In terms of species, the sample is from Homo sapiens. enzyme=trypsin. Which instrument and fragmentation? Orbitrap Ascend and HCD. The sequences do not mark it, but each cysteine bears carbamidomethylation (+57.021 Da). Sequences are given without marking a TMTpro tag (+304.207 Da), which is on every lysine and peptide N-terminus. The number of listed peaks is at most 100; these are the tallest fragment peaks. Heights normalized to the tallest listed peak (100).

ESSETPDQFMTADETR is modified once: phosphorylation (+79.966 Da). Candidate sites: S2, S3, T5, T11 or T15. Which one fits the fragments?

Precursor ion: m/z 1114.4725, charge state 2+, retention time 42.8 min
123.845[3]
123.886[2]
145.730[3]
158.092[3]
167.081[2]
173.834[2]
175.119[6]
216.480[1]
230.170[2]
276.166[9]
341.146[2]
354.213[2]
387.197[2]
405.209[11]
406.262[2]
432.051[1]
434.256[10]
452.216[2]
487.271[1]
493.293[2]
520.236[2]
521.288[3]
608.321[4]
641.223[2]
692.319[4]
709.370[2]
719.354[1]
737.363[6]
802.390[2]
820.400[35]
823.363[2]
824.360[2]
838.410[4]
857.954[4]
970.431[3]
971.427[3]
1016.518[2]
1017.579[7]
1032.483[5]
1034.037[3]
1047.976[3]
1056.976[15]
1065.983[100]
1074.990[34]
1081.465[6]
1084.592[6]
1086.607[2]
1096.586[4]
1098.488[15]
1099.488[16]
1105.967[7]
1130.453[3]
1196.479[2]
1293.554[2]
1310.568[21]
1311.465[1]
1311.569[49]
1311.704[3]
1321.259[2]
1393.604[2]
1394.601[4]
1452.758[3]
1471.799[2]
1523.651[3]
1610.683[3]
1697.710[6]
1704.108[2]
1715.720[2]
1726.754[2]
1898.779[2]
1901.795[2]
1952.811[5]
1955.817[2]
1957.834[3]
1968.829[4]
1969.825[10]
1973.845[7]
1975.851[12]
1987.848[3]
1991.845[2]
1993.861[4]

The site turns out to be T5: ESSET[Phospho]PDQFMTADETR. Looking at b_3 at 608.321 and b_4 at 737.363, the match is with T5, not with S3. The assignment to T5 agrees with b_2 at 521.288, b_3 at 608.321 and b_4 at 737.363, while the assignment to S2 does not. Take y_6 at 692.319, y_9 at 1098.488 and y_11 at 1310.568: this evidence fits T5 and not T11.

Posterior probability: 99%
Matched peaks: 158.092 = y_1-NH3, 175.119 = y_1, 276.166 = y_2, 341.146 = internal PDQ, 387.197 = y_3-H2O, 405.209 = y_3, 406.262 = a_1, 434.256 = b_1, 493.293 = a_2, 520.236 = y_4, 521.288 = b_2, 608.321 = b_3, 692.319 = y_6, 709.370 = a_4, 719.354 = b_4-H2O, 737.363 = b_4, 820.400 = b_5-H3PO4, 823.363 = y_7, 970.431 = y_8, 971.427 = y_8 isotope, 1032.483 = b_7-H3PO4, 1081.465 = y_9-NH3, 1098.488 = y_9, 1099.488 = y_9 isotope, 1105.967 = p-NH3++, 1130.453 = b_7, 1196.479 = y_10-NH3, 1310.568 = y_11, 1393.604 = y_12-H3PO4